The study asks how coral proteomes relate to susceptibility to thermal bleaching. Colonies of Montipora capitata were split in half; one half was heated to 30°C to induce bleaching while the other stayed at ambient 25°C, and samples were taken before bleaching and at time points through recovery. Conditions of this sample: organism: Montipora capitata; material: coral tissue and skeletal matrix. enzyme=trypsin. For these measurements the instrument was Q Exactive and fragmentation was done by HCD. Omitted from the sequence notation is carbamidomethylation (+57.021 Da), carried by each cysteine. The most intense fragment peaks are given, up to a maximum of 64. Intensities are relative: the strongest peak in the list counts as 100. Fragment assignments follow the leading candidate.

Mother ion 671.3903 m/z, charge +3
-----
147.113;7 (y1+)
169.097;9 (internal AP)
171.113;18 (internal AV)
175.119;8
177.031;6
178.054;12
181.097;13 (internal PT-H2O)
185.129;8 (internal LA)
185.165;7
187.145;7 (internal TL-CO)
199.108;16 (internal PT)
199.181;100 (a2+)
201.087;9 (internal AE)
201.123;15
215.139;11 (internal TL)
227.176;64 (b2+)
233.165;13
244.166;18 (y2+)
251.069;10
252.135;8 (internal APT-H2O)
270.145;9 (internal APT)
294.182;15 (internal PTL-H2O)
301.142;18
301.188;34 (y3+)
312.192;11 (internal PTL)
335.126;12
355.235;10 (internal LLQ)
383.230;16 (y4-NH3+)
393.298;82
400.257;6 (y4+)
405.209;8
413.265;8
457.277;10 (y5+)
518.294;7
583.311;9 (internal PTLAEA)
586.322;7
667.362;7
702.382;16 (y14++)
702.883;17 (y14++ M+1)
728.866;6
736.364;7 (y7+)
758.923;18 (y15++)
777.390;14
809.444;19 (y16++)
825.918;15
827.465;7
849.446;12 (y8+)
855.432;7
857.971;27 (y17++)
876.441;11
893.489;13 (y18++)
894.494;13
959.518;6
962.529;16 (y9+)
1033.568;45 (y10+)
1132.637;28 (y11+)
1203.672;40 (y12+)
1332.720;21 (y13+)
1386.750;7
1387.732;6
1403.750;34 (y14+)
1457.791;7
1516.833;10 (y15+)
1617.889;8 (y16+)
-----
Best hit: ILAPTLAEAVALLQEGVGPK with a sodium ion in place of a proton (+21.982 Da); the site is not settled, probability 0.90
Observed mass: 2011.149 Da